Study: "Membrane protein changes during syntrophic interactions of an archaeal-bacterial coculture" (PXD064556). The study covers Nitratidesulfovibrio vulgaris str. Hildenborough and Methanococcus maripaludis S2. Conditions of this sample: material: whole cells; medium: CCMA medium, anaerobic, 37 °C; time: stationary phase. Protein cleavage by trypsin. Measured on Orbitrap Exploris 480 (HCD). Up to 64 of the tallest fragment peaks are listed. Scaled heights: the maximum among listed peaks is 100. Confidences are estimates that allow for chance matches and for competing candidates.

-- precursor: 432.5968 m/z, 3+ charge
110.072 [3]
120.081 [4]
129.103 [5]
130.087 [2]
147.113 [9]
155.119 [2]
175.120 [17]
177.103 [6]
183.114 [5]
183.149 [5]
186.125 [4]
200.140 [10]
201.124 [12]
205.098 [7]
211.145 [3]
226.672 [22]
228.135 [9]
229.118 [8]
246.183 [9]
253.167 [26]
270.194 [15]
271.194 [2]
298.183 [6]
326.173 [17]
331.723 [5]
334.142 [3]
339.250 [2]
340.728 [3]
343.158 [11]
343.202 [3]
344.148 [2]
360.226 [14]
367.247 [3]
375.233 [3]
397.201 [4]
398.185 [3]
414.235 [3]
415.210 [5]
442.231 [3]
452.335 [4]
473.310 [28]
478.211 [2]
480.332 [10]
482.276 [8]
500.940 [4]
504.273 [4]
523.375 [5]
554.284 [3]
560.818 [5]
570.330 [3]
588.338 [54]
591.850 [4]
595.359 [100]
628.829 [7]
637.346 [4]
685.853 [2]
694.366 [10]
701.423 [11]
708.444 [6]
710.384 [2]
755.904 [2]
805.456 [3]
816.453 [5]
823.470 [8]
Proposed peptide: IRPLDLDLNVK (99%)
Modifications: none
Molecular formula: C58H102N16O17
Calculated monoisotopic mass: 1294.7609 Da
Mass error: +5.9 ppm
Matched intensity: 75%
Backbone bonds with an ion: 10 of 10
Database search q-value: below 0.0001
Protein's organism: Nitratidesulfovibrio vulgaris
Neutral mass: 1294.769 Da
Stretches of unproven order: none
Fragment assignments: [(129.103, "y1-H2O"), (130.087, "y1-NH3"), (147.113, "y1"), (175.120, "b3-H2O++"), (183.149, "int(PL-CO)"), (200.140, "int(LN-CO)"), (201.124, "int(LD-CO)"), (211.145, "int(PL)"), (228.135, "int(LN)"), (229.118, "int(LD)"), (246.183, "y2"), (253.167, "b2-NH3"), (270.194, "b2"), (298.183, "b5++"), (326.173, "int(PLD)"), (339.250, "a3"), (343.202, "y3-NH3"), (344.148, "int(DLD)"), (360.226, "y3"), (367.247, "b3"), (442.231, "int(DLNV)"), (452.335, "a4"), (473.310, "y4"), (480.332, "b4"), (482.276, "int(RPLD)"), (554.284, "int(PLDLD)"), (570.330, "y5-H2O"), (588.338, "y5"), (591.850, "y10++"), (595.359, "b5"), (701.423, "y6"), (708.444, "b6"), (805.456, "b7-H2O"), (816.453, "y7"), (823.470, "b7")]